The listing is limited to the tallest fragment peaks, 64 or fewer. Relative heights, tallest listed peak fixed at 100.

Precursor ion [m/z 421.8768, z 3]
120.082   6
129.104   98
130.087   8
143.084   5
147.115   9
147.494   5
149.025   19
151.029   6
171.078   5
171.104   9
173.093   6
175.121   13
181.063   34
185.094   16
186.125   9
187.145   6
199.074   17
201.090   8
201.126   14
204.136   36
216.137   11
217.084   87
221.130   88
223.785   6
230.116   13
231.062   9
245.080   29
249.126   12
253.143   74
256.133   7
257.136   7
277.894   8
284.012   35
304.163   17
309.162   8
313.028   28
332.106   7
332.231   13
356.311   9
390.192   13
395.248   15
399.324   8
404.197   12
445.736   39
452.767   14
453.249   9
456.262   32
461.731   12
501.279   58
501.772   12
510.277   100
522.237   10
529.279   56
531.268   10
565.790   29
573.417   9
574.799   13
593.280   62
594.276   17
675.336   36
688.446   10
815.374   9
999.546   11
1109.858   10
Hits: {"DEDDTDKLKGK": "99%"}
Chemical formula: C51H86N14O23
Mass error: +7.5 ppm
Share of listed intensity explained: 40%
Cleavages seen: 9 of 10
From protein: PDCD10 and GCKIII kinases-associated protein 1 (PGCKA1, Q8IY42)
Position in protein: 34-44
Order not shown by the fragments: K7-L8
Peaks accounted for:
* 129.104 = y1-H2O
* 130.087 = y1-NH3
* 147.115 = y1
* 186.125 = y2-H2O
* 204.136 = y2
* 217.084 = a2
* 245.080 = b2
* 332.106 = a3
* 332.231 = y3
* 395.248 = y7 2+
* 452.767 = y8 2+
* 501.279 = y9-H2O 2+
* 501.772 = y9-NH3 2+
* 510.277 = y9 2+
* 522.237 = b9-NH3 2+
* 565.790 = y10-H2O 2+
* 573.417 = y5
* 574.799 = y10 2+
* 688.446 = y6

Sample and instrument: The sample originates from Homo sapiens. Fragmented using HCD.